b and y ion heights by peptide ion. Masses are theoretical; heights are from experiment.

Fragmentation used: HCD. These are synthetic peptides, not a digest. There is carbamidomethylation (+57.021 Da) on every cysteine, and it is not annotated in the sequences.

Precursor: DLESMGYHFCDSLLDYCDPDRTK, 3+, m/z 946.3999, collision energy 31
229.118 37 b2
260.148 5 y4++
308.674 15 y5++
358.161 14 b3
404.262 13 y3
445.193 8 b4
446.203 10 y7++
527.735 22 y8++
616.341 100 y5
641.790 14 y10++
721.771 7 b12++
731.368 16 y6
741.848 6 y12++
879.377 6 y14++
891.399 32 y7
1021.441 18 y16++
1054.462 35 y8
1131.483 19 y18++
1169.489 31 y9
1197.003 8 y19++
1240.519 29 y20++
1282.573 17 y10
1305.041 16 y21++
1442.535 13 b12
1555.619 12 b13
1904.815 8 y15

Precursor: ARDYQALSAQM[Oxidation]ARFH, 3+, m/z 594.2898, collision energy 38
156.077 51 y1
228.146 7 b2
230.127 1 y3++
253.622 1 b4++
265.645 2 y4++
303.145 13 y2
317.651 31 b5++
343.172 15 b3
353.169 15 b6++
403.192 3 y6++
409.711 3 b7++
438.711 6 y7++
453.227 9 b8++
459.246 10 y3
482.227 4 y8++
488.746 1 b9++
506.236 23 b4
530.283 28 y4
538.769 1 y9++
552.775 1 b10++
574.287 1 y10++
634.294 58 b5
705.331 100 b6
739.862 5 b13++
805.377 10 y6
818.416 18 b7
876.414 7 y7
905.448 10 b8
963.447 13 y8
976.485 6 b9
1076.531 3 y9
1104.543 2 b10
1147.568 1 y10
1275.626 1 y11

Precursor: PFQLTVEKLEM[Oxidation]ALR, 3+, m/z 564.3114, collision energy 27
175.119 5 y1
245.128 38 b2
288.203 2 y2
359.240 3 y3
373.187 35 b3
374.705 4 y6++
438.752 8 y7++
472.266 1 b8++
486.271 10 b4
503.273 9 y8++
506.276 8 y4
528.808 4 b9++
552.808 17 y9++
587.319 5 b5
593.329 3 b10++
603.332 51 y10++
635.318 17 y5
659.874 64 y11++
666.847 1 b11++
686.387 3 b6
702.366 2 b12++
723.903 100 y12++
748.402 16 y6
797.437 59 y13++
815.430 4 b7
876.497 6 y7
943.525 2 b8
1005.540 6 y8
1104.608 2 y9
1205.656 2 y10
1318.740 1 y11

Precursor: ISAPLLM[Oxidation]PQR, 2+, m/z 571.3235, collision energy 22
175.119 1 y1
201.123 5 b2
272.160 4 b3
303.178 1 y2
369.213 1 b4
387.221 1 y6++
400.230 11 y3
435.747 100 y7++
471.266 49 y8++
482.297 3 b5
514.781 4 y9++
547.266 8 y4
595.381 2 b6
660.350 7 y5
742.417 4 b7
773.434 3 y6
870.487 33 y7
941.524 7 y8
967.528 1 b9
1028.556 6 y9

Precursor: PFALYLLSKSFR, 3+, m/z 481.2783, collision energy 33
175.119 28 y1
245.128 23 b2
316.166 26 b3
369.219 14 y6++
409.219 46 y3
429.250 22 b4
507.293 52 y8++
537.314 27 y4
563.835 16 y9++
592.313 22 b5
599.353 31 y10++
624.346 100 y5
672.887 38 y11++
737.430 74 y6
850.515 34 y7
1013.578 39 y8